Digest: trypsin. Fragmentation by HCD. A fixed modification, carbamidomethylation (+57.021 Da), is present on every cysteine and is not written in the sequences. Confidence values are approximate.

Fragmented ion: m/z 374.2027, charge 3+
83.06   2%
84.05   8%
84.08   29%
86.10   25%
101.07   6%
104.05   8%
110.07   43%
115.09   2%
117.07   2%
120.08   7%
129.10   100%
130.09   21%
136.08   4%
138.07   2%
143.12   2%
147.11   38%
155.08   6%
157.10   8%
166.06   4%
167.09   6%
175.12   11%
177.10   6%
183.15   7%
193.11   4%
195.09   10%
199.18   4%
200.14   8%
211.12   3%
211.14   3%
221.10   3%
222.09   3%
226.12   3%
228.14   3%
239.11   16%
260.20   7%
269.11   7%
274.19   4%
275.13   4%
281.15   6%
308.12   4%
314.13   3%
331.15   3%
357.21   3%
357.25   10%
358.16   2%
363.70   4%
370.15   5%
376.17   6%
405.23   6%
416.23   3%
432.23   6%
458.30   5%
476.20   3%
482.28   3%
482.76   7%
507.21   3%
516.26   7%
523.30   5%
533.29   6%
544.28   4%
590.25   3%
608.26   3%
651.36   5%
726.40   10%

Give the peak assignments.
{"y1+": 147.11, "y2+": 260.20, "y3+": 357.25, "y4+": 458.30, "y6+": 726.40, "y6++": 363.70, "y7++": 432.23, "y8++": 482.76, "b2+": 157.10, "y1-NH3+": 130.09, "a2+": 129.10, "internal-PL-CO": 183.15, "internal-TH-CO": 211.12, "internal-PL": 211.14, "internal-TH-H2O": 221.10, "internal-TH": 239.11, "internal-HM": 269.11, "internal-HH": 275.13, "internal-THH-H2O": 358.16, "internal-HMT": 370.15, "internal-THH": 376.17, "internal-THHM": 507.21, "imm K-NH3": 84.08, "imm L/I": 86.10, "imm M": 104.05, "imm H": 110.07}

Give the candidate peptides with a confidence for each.
1. GVTHHMTPLK	99%

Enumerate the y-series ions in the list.
y1, y2, y3, y4, y6, y7 and y8.

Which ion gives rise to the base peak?
The identity of the m/z 129.10 peak is a2+: the first 2 residues (GV), charge 1+, minus CO.

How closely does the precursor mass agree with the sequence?
We calculate m/z 374.2026, so the error is +0.3 ppm.

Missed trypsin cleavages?
Missed cleavages: none.